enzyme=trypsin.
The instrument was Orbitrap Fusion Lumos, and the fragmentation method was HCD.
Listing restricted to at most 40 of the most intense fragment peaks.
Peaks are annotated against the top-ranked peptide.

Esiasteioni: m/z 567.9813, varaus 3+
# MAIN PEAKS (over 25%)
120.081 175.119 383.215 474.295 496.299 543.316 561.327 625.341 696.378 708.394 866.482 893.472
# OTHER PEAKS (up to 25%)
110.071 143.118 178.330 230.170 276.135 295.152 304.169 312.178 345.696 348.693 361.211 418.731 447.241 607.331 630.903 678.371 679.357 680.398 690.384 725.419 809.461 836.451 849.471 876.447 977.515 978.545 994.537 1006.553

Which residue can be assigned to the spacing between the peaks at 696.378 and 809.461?
It works out to 113.083, which fits leucine or isoleucine (L/I) (residue mass 113.084).

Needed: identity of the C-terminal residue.
Arginine, R.

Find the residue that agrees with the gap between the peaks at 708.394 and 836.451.
With a residue mass of 128.059, glutamine (Q) matches the gap of 128.057.

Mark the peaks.
175.119 -> y1; 312.178 -> y2; 383.215 -> y3; 496.299 -> y4; 625.341 -> y5; 696.378 -> y6; 348.693 -> y6^2; 809.461 -> y7; 866.482 -> y8; 994.537 -> y9; 361.211 -> b1; 474.295 -> b2; 561.327 -> b3; 708.394 -> b4; 836.451 -> b5; 893.472 -> b6; 1006.553 -> b7; 295.152 -> y2-NH3; 607.331 -> y5-H2O; 304.169 -> y5-H2O^2; 678.371 -> y6-H2O; 679.357 -> y6-NH3; 977.515 -> y9-NH3; 543.316 -> b3-H2O; 690.384 -> b4-H2O; 876.447 -> b6-NH3; 680.398 -> a4; 276.135 -> int(FQ); 110.071 -> immonium H; 120.081 -> immonium F; 230.170 -> intact tag

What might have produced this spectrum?
[TMT6plex]-MLSFQGLAELAHR
Match probability: 0.99